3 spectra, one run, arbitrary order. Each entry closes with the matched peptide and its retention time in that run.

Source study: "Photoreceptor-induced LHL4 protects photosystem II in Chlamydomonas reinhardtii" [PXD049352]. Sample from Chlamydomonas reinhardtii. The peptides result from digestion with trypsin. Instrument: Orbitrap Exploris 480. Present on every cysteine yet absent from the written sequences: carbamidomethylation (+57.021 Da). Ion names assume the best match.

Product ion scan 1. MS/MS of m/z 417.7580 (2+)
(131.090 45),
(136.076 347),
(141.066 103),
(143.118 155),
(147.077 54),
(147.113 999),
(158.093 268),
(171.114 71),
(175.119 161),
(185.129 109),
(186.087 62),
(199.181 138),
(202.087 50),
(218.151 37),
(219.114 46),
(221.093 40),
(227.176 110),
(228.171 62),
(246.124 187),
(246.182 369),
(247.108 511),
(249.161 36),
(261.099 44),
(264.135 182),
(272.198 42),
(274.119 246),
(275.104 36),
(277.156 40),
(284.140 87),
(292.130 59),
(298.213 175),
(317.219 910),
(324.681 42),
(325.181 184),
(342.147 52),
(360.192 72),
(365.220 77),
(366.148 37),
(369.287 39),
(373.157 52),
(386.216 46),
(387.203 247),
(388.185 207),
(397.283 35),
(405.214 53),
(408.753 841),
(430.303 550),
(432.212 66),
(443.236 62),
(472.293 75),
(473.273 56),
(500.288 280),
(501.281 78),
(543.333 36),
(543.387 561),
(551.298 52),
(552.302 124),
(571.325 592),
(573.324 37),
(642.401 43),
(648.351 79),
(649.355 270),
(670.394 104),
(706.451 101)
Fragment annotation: 147.113 y1 | 246.182 y2 | 317.219 y3 | 430.303 y4 | 543.387 y5 | 272.198 y5^2 | 706.451 y6 | 292.130 b2 | 405.214 b3 | 228.171 y2-H2O | 274.119 b2-H2O | 275.104 b2-NH3 | 387.203 b3-H2O | 388.185 b3-NH3 | 500.288 b4-H2O | 571.325 b5-H2O | 670.394 b6-H2O | 264.135 a2 | 408.753 precursor-H2O^2 | 143.118 internal AV-CO | 171.114 internal AV | 185.129 internal IA | 199.181 internal LI-CO | 227.176 internal LI | 249.161 internal YL-CO | 277.156 internal YL | 298.213 internal LIA | 397.283 internal LIAV | 136.076 imm. Y
Top candidate: QYLIAVK, 99%
Recorded at 50.2 min

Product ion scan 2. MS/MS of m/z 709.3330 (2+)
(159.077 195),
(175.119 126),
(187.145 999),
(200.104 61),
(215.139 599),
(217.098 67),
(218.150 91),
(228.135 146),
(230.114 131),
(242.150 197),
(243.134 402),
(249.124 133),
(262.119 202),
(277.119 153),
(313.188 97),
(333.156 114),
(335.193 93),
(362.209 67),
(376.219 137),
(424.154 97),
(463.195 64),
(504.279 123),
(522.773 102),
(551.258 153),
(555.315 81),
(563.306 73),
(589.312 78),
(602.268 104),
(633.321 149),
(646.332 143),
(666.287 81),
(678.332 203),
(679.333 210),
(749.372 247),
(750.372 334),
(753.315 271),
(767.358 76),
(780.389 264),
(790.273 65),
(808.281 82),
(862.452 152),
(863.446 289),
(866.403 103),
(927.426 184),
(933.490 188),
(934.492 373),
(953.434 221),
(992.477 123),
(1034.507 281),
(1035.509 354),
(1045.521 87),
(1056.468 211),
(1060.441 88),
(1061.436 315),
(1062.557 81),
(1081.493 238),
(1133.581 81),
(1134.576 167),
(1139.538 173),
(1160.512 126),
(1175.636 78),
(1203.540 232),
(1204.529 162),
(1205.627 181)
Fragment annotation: 218.150 y2 | 376.219 y4 | 504.279 y5 | 633.321 y6 | 780.389 y7 | 927.426 y8 | 1056.468 y9 | 1203.540 y10 | 602.268 y10^2 | 215.139 b2 | 362.209 b3 | 992.477 y9-CH4SO | 1139.538 y10-CH4SO | 187.145 a2 | 230.114 internal SAA | 424.154 internal FEM[Oxidation]
Top candidate: TLFEM[Oxidation]FEQSAAK, 90%
Another precursor seems to contribute: LEIQAIADDITSK (2+), giving 243.134 b2 | 335.193 y3 | 555.315 b5 | 563.306 y5 | 678.332 y6 | 749.372 y7 | 862.452 y8 | 933.490 y9
Recorded at 75.7 min

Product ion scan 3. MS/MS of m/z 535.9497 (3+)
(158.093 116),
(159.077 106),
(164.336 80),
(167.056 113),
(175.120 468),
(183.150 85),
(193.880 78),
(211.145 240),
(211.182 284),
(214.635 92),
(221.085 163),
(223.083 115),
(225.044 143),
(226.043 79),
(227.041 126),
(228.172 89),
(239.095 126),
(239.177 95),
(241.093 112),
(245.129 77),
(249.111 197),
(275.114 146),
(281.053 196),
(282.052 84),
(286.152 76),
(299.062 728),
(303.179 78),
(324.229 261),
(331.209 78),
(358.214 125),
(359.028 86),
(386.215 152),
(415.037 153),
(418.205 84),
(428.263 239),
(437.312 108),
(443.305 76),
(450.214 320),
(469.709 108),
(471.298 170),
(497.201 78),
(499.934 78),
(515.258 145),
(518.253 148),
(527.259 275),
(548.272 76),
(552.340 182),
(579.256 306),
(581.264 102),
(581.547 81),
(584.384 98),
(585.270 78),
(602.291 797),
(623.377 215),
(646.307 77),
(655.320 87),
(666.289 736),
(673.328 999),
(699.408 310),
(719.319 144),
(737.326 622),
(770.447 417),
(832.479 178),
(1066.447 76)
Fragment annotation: 175.120 y1 | 303.179 y2 | 450.214 y3 | 579.256 y4 | 666.289 y5 | 737.326 y6 | 245.129 b2 | 358.214 b3 | 471.298 b4 | 584.384 b5 | 699.408 b6 | 770.447 b7 | 158.093 y1-NH3 | 286.152 y2-NH3 | 386.215 y3-CH4SO | 515.258 y4-CH4SO | 602.291 y5-CH4SO | 673.328 y6-CH4SO | 719.319 y6-H2O | 443.305 a4 | 324.229 internal PIL | 437.312 internal PILL | 552.340 internal PILLD | 623.377 internal PILLDA
Top candidate: FPILLDAVASEM[Oxidation]QR, 99%
Recorded at 90.3 min